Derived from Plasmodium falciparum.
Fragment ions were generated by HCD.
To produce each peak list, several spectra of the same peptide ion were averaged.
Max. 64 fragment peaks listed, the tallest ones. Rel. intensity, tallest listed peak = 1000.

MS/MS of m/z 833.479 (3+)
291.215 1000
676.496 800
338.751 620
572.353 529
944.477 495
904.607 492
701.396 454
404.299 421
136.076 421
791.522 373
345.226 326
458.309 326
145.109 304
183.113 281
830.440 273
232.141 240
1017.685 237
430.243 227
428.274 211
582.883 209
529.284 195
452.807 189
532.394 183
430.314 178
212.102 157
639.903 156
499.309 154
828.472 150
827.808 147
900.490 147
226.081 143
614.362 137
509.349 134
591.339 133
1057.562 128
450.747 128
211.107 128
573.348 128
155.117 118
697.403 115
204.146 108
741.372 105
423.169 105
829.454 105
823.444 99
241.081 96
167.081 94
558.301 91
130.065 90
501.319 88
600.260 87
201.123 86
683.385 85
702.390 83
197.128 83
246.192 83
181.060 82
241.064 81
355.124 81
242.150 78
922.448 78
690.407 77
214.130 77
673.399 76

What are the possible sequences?
[iTRAQ4plex]-SILNEENLYNFLLDK[iTRAQ4plex]IK[iTRAQ4plex]
Conf.: 99%
Also possible: none found

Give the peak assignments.
136.076 = Y immonium | 145.109 = cleaved tag | 204.146 = a1 | 232.141 = b1 | 291.215 = y1 | 338.751 = y3^2 | 345.226 = b2 | 404.299 = y2 | 430.314 = a3 | 452.807 = y5^2 | 458.309 = b3 | 501.319 = LDK[iTRAQ4plex] internal | 509.349 = y6^2 | 572.353 = b4 | 573.348 = b4+i | 582.883 = y7^2 | 639.903 = y8^2 | 673.399 = a5 | 676.496 = y3 | 683.385 = b5-H2O | 701.396 = b5 | 702.390 = b5+i | 791.522 = y4 | 827.808 = parent-NH3^3 | 830.440 = b6 | 904.607 = y5 | 944.477 = b7 | 1017.685 = y6 | 1057.562 = b8